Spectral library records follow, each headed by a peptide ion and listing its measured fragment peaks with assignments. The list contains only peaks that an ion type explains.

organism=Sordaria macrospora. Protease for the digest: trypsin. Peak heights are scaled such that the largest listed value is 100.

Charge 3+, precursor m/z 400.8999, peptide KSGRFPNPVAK
84.080 100.0 [immonium K-NH3]
129.102 34.8 [y1-H2O]
536.799 26.6 [y10++]
130.086 20.1 [y1-NH3]
147.113 15.6 [y1]
218.150 14.8 [y2]
385.702 14.3 [b7-NH3++]
770.393 10.7 [b7-NH3]
787.422 7.1 [b7]
394.214 7.0 [b7++]
414.270 6.8 [y4]
442.738 6.7 [b8++]
493.279 6.0 [y9++]
434.228 2.5 [b8-NH3++]
200.140 2.3 [y2-H2O]
129.113 1.4 [immonium R]
Posterior probability: 99%